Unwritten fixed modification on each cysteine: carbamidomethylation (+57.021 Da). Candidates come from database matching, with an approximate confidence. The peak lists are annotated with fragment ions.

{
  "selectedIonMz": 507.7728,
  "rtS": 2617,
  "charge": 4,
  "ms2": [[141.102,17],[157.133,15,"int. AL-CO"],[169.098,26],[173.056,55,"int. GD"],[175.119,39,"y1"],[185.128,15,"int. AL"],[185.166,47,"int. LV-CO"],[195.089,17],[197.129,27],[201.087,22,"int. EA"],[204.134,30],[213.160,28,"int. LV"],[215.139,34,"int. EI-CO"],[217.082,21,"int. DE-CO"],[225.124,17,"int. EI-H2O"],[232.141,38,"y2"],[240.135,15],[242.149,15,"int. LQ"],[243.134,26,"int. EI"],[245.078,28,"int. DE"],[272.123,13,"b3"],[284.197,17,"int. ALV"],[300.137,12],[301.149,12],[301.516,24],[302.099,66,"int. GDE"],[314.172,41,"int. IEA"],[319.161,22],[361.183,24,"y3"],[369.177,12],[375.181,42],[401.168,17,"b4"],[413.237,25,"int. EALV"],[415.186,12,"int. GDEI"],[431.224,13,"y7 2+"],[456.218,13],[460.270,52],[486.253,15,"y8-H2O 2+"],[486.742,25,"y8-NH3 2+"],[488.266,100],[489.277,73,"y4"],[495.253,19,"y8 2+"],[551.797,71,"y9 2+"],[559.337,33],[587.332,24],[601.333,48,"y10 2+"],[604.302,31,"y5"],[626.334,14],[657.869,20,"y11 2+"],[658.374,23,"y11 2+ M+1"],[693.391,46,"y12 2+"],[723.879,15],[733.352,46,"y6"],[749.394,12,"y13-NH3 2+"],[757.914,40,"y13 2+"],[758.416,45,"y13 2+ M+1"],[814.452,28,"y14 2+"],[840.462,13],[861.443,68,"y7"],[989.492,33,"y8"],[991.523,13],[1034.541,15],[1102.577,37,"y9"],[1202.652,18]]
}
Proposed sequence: VGDEIEALVLQKEDKEGR, probability 0.99
PTMs: none | Elemental formula: C86H146N24O32 | Calculated monoisotopic mass: 2027.0535 Da | Intensity explained: 70% | Bond coverage: 15 of 17 | Source protein: 30S ribosomal protein S1 (rpsA, A0ABY6I3I2) | Species: Streptomyces peucetius

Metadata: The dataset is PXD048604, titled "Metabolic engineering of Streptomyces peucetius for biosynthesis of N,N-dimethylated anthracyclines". Species sampled: Streptomyces peucetius subsp. caesius. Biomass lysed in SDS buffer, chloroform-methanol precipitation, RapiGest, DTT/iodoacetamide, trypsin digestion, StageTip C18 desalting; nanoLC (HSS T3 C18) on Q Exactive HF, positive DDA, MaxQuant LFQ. The peptides come from proteins digested with trypsin. Instrument and fragmentation method: Q Exactive HF, HCD.